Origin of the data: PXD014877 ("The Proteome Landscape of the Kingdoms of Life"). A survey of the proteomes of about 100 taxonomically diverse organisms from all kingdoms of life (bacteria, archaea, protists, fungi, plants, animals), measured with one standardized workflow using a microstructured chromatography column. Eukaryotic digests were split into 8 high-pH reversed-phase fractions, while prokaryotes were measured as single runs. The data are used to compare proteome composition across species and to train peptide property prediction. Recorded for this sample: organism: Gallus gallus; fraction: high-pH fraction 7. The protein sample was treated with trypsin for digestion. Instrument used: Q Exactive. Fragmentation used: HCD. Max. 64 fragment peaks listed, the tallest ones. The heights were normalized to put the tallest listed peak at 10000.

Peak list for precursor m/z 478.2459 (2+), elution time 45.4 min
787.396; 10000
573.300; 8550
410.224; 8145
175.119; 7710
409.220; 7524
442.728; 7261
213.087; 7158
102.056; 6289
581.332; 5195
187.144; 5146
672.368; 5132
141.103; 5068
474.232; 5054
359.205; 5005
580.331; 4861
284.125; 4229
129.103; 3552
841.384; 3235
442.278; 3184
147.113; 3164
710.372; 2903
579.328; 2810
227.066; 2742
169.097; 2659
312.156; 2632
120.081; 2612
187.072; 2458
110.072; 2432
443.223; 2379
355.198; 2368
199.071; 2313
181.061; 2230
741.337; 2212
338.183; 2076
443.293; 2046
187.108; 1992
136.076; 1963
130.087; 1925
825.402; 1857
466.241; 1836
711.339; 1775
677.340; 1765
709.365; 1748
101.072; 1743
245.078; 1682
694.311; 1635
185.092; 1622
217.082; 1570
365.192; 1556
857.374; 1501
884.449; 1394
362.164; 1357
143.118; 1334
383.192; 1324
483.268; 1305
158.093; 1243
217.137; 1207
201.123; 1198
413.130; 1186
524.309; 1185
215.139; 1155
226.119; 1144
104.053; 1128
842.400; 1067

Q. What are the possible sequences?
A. APDVVDSPR (0.99)

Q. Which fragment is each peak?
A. 141.103 is a2, 158.093 is y1-NH3, 169.097 is b2, 175.119 is y1, 284.125 is b3, 312.156 is int. PDV, 355.198 is a4, 359.205 is y3, 383.192 is b4, 442.728 is y8²⁺, 474.232 is y4, 573.300 is y5, 672.368 is y6, 787.396 is y7, 884.449 is y8

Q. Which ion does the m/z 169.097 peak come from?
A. The ion b2 accounts for m/z 169.097: the first 2 residues (AP), charge 1+.

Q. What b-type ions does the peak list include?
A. b2, b3 and b4.

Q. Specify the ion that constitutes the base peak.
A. The ion y7 accounts for m/z 787.396: the last 7 residues (DVVDSPR), charge 1+.

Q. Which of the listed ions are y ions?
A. y1, y3, y4, y5, y6, y7 and y8.